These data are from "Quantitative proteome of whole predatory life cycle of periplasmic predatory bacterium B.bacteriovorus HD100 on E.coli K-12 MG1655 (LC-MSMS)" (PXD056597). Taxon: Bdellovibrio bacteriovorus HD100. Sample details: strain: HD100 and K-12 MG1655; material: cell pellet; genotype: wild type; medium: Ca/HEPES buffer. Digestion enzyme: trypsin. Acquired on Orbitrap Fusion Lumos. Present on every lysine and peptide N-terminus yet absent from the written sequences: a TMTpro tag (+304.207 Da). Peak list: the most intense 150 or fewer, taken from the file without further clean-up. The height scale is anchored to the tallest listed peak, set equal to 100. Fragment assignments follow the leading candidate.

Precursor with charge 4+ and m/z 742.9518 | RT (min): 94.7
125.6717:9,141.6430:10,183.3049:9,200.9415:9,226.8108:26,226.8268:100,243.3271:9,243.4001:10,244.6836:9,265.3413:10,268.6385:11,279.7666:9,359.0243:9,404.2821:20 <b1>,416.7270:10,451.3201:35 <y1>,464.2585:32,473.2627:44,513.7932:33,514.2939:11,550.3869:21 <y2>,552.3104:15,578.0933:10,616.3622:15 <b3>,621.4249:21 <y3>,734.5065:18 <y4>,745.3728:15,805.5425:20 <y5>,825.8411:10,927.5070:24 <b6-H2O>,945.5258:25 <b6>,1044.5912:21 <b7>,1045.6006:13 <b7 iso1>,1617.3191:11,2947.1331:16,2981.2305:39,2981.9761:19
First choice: VPDLDTVIVPIGGGGLISGVALAVK (90%)
Chemical formula: C124[13C]14H236N28[15N]4O38
Monoisotopic mass: 2967.7869 Da
Precursor error: -3.0 ppm
Share of listed intensity explained: 32%
Backbone bonds with an ion: 9 of 24
Organism: Bdellovibrio bacteriovorus